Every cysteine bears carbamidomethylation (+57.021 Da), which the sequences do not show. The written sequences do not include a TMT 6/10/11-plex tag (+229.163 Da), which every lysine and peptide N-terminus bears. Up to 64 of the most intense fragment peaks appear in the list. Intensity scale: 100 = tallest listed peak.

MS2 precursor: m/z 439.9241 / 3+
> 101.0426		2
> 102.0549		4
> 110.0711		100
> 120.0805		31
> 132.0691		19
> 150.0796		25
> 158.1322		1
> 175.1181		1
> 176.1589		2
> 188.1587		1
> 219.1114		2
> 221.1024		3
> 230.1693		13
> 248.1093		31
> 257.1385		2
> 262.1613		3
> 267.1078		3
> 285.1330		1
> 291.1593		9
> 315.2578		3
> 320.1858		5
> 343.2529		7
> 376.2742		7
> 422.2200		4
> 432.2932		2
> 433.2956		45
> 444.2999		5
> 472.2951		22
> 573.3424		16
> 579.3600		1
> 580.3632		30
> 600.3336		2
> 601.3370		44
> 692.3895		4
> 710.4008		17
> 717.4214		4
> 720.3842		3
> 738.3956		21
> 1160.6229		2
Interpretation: IEEHFGK [99%]
Calculated monoisotopic mass: 1316.7494 Da | Matched intensity: 76% | Bonds covered: 6 of 6 | Precursor neutral mass: 1316.750 Da | Order not fixed by the main ion series: none
Interpreted peaks:
immonium E 102.0549
immonium H 110.0711
immonium F 120.0805
tag ion 230.1693
internal HF-CO 257.1385
internal EH 267.1078
internal HF 285.1330
a1 315.2578
b1 343.2529
y1 376.2742
y2 433.2956
a2 444.2999
b2 472.2951
a3 573.3424
y3 580.3632
b3 601.3370
a4 710.4008
y4 717.4214
b4-H2O 720.3842
b4 738.3956

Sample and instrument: The sample originates from Nematostella vectensis. Sample conditions: material: decellularized mesoglea (extracellular matrix). Protein digestion was performed with trypsin. Source instrument: Q Exactive.